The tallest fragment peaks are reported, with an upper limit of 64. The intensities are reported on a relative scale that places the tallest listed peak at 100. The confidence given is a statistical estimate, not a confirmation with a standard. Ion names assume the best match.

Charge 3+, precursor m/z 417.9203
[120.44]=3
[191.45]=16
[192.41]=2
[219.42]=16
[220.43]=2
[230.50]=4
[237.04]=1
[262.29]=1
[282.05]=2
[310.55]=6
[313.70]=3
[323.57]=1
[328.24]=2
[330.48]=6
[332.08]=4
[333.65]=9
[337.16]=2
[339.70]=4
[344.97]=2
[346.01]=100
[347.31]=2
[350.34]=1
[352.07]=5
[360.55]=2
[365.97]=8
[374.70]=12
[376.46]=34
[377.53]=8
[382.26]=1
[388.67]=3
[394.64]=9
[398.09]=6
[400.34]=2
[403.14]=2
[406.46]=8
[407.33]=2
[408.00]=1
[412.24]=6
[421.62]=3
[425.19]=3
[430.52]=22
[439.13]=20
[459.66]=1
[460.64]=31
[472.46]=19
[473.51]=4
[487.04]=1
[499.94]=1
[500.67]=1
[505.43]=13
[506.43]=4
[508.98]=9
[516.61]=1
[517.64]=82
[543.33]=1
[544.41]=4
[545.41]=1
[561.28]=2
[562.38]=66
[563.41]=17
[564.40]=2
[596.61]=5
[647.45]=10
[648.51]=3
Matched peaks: 376.46 -> y1, 505.43 -> y2, 562.38 -> y3, 460.64 -> y4^2, 517.64 -> y5^2, 394.64 -> y6^3, 219.42 -> b2, 346.01 -> b4^2, 374.70 -> b5^2, 439.13 -> b6^2, 544.41 -> y3-H2O, 377.53 -> y1 isotope, 506.43 -> y2 isotope, 545.41 -> y3-H2O isotope, 563.41 -> y3 isotope
Top hit: AFNK(+229.16)GEK(+229.16) 95%
Formula: C51[13C]8H96N12[15N]2O15
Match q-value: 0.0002
Residues the ladder does not order: none

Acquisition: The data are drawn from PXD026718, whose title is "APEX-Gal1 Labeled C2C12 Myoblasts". Sample species: Mus musculus. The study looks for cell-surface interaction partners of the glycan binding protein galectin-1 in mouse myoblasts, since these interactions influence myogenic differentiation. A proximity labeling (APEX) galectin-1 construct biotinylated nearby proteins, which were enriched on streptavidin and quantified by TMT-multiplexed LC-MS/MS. Conditions of this sample: strain: C2C12; material: myoblast cells; treatment: APEX-galectin-1 proximity labeling; extract: streptavidin enrichment of biotinylated proteins. The sample was digested using trypsin. The fragmentation method was CID, and the measurements were made on Orbitrap Fusion. Fragments were measured at unit resolution, so match them within 0.5 m/z.